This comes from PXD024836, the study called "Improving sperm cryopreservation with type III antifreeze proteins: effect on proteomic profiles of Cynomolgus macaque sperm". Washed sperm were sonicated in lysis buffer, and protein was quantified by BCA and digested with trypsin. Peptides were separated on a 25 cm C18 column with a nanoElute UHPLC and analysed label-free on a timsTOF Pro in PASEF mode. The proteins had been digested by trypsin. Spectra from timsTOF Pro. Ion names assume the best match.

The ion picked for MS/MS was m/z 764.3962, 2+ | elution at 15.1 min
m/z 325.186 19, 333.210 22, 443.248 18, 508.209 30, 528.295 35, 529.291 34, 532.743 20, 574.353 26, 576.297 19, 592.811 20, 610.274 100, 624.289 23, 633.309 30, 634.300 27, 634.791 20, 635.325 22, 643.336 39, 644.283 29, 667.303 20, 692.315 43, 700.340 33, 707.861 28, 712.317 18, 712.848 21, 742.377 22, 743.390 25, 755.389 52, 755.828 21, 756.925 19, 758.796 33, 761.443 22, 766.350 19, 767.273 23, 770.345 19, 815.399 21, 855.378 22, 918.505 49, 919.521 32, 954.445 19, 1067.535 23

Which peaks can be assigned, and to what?
mz,ion
333.21,y3
574.35,y5
918.51,y9
528.30,y10^2
592.81,y11^2
643.34,y12^2
707.86,y13^2
610.27,b5
667.30,b6
855.38,b8
954.45,b9
1067.54,b10
633.31,b12-NH3^2
755.39,p-H2O^2

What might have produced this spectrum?
IETEHGTSVLQSVK (99%)

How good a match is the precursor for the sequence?
We calculate m/z 764.4043, so the error is -10.6 ppm.